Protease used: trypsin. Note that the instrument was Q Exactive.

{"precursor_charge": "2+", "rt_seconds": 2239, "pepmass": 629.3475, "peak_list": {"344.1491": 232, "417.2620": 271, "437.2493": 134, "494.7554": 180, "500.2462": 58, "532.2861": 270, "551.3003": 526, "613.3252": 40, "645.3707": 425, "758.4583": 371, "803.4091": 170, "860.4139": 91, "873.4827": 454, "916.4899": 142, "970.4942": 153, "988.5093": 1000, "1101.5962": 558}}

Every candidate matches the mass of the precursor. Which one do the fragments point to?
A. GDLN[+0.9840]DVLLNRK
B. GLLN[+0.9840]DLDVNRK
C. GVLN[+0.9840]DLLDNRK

Option: C; peptide: GVLN[+0.9840]DLLDNRK.

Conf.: 99%
Peak identities: 988.5093: y8, 1101.5962: y9, 551.3003: y9^2+, 873.4827: y7, 645.3707: y5, 758.4583: y6, 417.2620: y3, 532.2861: y4, 344.1491: internal-LN[+0.9840]D, 494.7554: y8^2+, 970.4942: y8-H2O, 437.2493: y7^2+, 613.3252: b6